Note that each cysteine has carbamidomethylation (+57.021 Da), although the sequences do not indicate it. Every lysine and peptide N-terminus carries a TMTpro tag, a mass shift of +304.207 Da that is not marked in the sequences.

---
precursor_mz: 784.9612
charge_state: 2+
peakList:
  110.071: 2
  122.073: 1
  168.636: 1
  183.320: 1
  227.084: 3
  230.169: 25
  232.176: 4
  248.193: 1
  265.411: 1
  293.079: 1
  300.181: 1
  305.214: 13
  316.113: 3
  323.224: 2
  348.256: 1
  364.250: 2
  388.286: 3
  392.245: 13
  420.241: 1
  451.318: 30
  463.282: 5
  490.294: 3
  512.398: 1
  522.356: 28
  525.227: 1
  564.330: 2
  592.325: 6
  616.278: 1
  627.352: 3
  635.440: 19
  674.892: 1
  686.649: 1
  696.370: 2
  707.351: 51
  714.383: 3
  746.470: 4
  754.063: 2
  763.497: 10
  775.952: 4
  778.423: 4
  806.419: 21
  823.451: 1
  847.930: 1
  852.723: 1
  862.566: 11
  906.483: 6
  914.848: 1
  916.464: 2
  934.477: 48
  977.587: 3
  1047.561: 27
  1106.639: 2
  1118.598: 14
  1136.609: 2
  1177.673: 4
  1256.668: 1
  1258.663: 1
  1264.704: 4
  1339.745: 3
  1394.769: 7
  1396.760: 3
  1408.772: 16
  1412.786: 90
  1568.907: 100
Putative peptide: SAEDVQIAK
Estimated probability: 99%
Calculated mass: 1567.9067 Da; Precursor mass error: +0.8 ppm; Explained intensity: 68%; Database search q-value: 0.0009; Order taken from the database: none
Interpreted peaks:
y1+ 451.318
y2+ 522.356
y3+ 635.440
y4+ 763.497
y5+ 862.566
y6+ 977.587
y7+ 1106.639
y8+ 1177.673
b1+ 392.245
b2+ 463.282
b3+ 592.325
b4+ 707.351
b5+ 806.419
b6+ 934.477
b7+ 1047.561
b8+ 1118.598
y4-NH3+ 746.470
b6-H2O+ 916.464
a1+ 364.250
a3+ 564.330
a5+ 778.423
a6+ 906.483
prec-H2O++ 775.952
prec+ 1568.907
internal AED 316.113
whole tag 305.214

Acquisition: Proteolysis: trypsin. The mass spectrometer used for acquisition was Orbitrap Exploris 480. Where isotope peaks gave a fragment's charge, it was converted to its singly charged m/z.